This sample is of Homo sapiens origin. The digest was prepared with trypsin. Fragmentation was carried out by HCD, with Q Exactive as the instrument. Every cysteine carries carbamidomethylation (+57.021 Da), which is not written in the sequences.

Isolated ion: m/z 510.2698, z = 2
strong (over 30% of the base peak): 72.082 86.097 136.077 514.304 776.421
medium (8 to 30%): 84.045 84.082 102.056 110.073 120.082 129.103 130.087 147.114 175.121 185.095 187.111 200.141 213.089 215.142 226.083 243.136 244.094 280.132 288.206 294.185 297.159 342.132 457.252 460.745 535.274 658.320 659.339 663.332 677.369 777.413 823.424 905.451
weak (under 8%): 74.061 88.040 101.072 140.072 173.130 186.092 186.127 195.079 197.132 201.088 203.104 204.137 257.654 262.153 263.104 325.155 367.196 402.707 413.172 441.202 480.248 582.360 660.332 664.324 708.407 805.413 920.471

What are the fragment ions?
175.121: y1 | 288.206: y2 | 514.304: y4 | 257.654: y4^2 | 677.369: y5 | 244.094: b2 | 226.083: b2-H2O | 325.155: b3-H2O | 102.056: a1 | 215.142: int(EL-CO) | 243.136: int(EL) | 72.082: imm. V | 84.045: imm. E-H2O | 86.097: imm. L/I | 136.077: imm. Y

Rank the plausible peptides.
ENVYPELR (confident)

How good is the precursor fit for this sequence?
Error +16.4 ppm vs. calculated m/z 510.2615.